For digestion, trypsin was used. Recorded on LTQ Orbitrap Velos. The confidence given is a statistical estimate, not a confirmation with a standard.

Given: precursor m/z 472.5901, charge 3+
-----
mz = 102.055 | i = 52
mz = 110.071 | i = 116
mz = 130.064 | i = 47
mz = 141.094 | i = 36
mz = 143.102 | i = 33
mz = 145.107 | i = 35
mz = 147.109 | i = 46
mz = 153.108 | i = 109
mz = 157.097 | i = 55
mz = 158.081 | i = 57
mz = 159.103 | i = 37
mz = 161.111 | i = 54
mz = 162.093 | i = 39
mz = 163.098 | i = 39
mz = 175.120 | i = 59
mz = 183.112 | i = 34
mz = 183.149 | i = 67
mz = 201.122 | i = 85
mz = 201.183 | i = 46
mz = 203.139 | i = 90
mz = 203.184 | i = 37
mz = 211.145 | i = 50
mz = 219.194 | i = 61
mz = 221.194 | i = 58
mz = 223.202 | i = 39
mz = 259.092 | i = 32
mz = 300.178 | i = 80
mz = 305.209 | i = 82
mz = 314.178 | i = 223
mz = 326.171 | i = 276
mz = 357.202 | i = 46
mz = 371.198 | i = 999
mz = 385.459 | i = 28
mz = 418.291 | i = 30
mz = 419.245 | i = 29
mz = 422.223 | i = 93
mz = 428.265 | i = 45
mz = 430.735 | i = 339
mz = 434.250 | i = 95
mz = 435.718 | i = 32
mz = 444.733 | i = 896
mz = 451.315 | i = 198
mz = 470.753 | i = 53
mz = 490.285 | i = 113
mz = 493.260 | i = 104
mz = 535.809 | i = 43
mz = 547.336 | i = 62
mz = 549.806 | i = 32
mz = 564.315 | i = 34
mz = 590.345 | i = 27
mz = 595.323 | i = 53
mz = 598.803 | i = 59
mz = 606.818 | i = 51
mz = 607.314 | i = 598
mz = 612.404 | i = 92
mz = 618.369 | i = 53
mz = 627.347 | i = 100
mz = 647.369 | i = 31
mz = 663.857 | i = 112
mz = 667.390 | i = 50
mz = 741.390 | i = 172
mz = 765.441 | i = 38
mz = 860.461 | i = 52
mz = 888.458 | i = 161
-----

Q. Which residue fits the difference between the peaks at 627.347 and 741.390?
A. The distance between the peaks is 114.043, which fits the residue mass of asparagine (N), 114.043.

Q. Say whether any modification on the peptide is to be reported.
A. Modified: yes (an iTRAQ 8-plex tag on the N-terminus).

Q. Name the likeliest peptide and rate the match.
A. (itraq8)-NAHNFPLDLA
Reliability: 99%
Also possible: none in contention

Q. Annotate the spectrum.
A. 110.071 Imm-H, 183.149 internal-PL-CO, 203.139 y2, 211.145 internal-PL, 305.209 intact tag, 314.178 b3++, 326.171 internal-PLD, 371.198 b4++, 444.733 b5++, 490.285 b2, 493.260 b6++, 549.806 b7++, 598.803 b8-NH3++, 607.314 b8++, 627.347 b3, 663.857 b9++, 741.390 b4, 860.461 a5, 888.458 b5

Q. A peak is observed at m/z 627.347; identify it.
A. The signal at m/z 627.347 corresponds to b3, namely the first 3 residues (NAH), charge 1+.

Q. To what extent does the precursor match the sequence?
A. The computed m/z is 472.5910; the error is therefore -1.9 ppm.

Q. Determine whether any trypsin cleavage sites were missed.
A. No missed cleavages.